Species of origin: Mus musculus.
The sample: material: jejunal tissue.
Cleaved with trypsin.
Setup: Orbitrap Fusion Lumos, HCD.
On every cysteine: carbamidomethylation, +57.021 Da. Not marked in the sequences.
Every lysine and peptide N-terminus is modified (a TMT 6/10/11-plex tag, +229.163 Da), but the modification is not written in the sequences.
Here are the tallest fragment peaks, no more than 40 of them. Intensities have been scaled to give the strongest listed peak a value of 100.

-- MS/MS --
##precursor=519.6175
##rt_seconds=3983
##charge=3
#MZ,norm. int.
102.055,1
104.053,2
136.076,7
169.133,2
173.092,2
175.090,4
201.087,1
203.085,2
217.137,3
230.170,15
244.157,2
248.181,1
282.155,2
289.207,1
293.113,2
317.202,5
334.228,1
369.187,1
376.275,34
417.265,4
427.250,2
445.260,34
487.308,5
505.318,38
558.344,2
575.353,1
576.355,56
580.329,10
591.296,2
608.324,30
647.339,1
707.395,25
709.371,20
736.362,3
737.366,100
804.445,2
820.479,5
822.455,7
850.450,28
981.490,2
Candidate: SQYEIMAEK
How sure: 99%
Precursor error: -1.0 ppm
Intensity explained: 96%
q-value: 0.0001
Protein match: Keratin, type I cytoskeletal 19 (Krt19, P19001)
Taxon: Mus musculus
Fragment matches:
  102.055 E immonium
  104.053 M immonium
  136.076 Y immonium
  173.092 internal AE-CO
  175.090 internal MA-CO
  201.087 internal AE
  203.085 internal MA
  230.170 intact tag
  244.157 y2-H2O 2+
  289.207 a1
  293.113 internal YE
  317.202 b1
  376.275 y1
  417.265 a2
  427.250 b2-H2O
  445.260 b2
  487.308 y2-H2O
  505.318 y2
  558.344 y3-H2O
  576.355 y3
  580.329 a3
  591.296 b3-NH3
  608.324 b3
  707.395 y4
  709.371 a4
  737.366 b4
  820.479 y5
  822.455 a5
  850.450 b5
  981.490 b6